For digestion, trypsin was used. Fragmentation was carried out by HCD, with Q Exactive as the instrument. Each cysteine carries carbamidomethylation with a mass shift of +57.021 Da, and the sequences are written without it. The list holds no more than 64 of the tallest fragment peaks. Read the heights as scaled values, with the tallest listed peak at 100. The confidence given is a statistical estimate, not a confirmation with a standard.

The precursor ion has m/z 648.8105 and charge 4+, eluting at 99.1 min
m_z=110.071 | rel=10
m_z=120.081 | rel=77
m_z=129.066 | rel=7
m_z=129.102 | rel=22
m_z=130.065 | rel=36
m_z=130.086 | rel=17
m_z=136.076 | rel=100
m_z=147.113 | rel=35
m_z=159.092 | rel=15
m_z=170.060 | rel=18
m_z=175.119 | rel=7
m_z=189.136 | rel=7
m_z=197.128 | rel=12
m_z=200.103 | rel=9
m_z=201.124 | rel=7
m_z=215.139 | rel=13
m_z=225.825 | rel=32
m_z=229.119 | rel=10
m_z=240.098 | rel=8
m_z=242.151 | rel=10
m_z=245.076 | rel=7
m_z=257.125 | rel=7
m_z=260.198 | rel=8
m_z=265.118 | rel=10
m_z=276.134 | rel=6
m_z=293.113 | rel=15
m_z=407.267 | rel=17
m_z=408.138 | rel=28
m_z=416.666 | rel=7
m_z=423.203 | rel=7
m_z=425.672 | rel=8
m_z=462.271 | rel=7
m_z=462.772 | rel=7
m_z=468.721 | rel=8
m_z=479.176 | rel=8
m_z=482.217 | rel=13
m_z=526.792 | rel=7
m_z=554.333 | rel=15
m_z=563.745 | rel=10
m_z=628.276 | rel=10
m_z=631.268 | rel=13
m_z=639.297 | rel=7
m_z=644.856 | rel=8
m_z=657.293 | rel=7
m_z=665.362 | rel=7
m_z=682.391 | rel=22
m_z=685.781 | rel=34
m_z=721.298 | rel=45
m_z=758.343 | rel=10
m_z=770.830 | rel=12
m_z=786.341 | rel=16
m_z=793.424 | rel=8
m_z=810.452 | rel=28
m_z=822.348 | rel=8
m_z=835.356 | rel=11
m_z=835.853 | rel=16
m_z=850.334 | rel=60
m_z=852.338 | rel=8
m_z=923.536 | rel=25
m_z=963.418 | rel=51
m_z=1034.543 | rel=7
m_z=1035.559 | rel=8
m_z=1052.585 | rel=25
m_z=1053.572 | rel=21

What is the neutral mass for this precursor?
2591.213 Da, i.e. (m/z − 1.00728) × 4.

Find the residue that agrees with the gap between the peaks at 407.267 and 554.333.
A gap of 147.066 fits phenylalanine (F), residue mass 147.068.

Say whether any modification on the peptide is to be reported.
Yes. To be listed: oxidation on M1.

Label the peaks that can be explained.
147.113 y1 +K, 260.198 y2 +I, 407.267 y3 +F, 554.333 y4 +F, 682.391 y5 +Q, 810.452 y6 +Q, 923.536 y7 +L, 462.271 y7²⁺, 1052.585 y8 +E, 526.792 y8²⁺, 721.298 b6, 850.334 b7 +E, 425.672 b7²⁺, 963.418 b8 +I, 482.217 b8²⁺, 563.745 b9²⁺ +Y, 628.276 b10²⁺ +E, 685.781 b11²⁺ +D, 770.830 b13²⁺ +AV, 835.356 b14²⁺ +E, 129.102 y1-H2O, 130.086 y1-NH3, 665.362 y5-NH3, 793.424 y6-NH3, 1035.559 y8-NH3, 657.293 b6-CH4SO, 786.341 b7-CH4SO, 416.666 b7-H2O²⁺, 201.124 int. VE-CO, 229.119 int. VE, 242.151 int. LQ, 245.076 int. ED, 257.125 int. QQ, 265.118 int. YE-CO, 276.134 int. QF, 293.113 int. YE, 408.138 int. YED, 423.203 int. QFF, 479.176 int. YEDA, 120.081 immonium F, 136.076 immonium Y, 462.772 y7²⁺+i, 835.853 b14²⁺+i

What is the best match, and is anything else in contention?
M[+15.9949]NRTDSEIYEDAVELQQFFIK (99%)

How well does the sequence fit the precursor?
Calculated m/z 648.8126 implies an error of -3.3 ppm.